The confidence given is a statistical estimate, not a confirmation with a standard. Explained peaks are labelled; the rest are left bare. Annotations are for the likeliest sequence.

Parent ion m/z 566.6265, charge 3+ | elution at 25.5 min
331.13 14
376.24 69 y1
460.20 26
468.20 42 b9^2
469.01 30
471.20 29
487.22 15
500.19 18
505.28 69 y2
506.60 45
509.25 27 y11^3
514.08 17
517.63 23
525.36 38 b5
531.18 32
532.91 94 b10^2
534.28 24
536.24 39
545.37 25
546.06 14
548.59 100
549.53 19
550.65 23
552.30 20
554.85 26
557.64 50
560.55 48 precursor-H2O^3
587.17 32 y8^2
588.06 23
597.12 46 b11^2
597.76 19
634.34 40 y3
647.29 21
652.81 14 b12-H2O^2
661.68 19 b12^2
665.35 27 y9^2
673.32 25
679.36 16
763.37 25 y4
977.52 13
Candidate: DGPVRPQNAEEEK(+229.16), probability 99%
Molecular formula: C68[13C]4H117N20[15N]O26 | Calculated mass: 1696.8583 Da | Intensity explained: 45% | Bonds covered: 7 of 12 | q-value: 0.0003 | Source protein: Zinc transporter SLC39A7 (SLC39A7, Q92504) | Measured neutral mass: 1696.858 Da | Stretches of unproven order: D1-G2, P3-V4, P6-A9

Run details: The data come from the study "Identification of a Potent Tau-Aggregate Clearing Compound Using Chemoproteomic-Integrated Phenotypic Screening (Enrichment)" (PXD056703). organism=Homo sapiens. Digest: trypsin. The measurements used Orbitrap Fusion Lumos as the mass spectrometer and CID for fragmentation. Fragment masses are of low resolution, good to about 0.5 m/z.